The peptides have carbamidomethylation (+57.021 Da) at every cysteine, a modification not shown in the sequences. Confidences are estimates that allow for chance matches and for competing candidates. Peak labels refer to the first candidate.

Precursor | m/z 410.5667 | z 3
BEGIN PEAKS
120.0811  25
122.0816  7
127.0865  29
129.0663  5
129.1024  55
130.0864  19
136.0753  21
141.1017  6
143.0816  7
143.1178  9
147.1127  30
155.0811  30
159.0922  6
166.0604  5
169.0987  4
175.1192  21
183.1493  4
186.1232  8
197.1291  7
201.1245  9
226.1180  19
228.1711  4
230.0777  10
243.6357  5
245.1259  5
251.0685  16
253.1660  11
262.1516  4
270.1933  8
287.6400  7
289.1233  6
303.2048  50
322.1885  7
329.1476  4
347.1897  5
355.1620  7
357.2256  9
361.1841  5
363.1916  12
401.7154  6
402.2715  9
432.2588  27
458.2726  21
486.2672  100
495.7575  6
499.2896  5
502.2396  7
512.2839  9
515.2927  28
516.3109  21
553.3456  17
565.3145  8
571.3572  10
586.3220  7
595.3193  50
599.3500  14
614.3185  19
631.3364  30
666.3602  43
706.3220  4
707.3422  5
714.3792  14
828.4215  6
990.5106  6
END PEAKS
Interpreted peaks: {"b2-NH3(2+)": 127.0865, "y1-H2O": 129.1024, "y1-NH3": 130.0864, "y1": 147.1127, "b4(2+)": 243.6357, "b2-NH3": 253.1660, "b2": 270.1933, "y2": 303.2048, "int(DNV)": 329.1476, "b3": 357.2256, "y3": 402.2715, "a4": 458.2726, "b4": 486.2672, "y4-NH3": 499.2896, "y4": 516.3109, "a5": 571.3572, "b5": 599.3500, "y5-NH3": 614.3185, "y5": 631.3364, "b6": 714.3792, "b7": 828.4215}
Shortlist:
#1 LRSEIDNVK[Formyl]K	90%
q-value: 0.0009; Source protein: Keratin, type II cytoskeletal 1 (KRT1, P04264); Residues: 408-417; Species: Homo sapiens; Order not shown by the fragments: L1-R2

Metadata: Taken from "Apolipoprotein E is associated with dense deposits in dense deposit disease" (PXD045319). Sample organism: Homo sapiens. Conditions of this sample: material: laser-microdissected glomeruli (FFPE kidney biopsy). Protease: trypsin.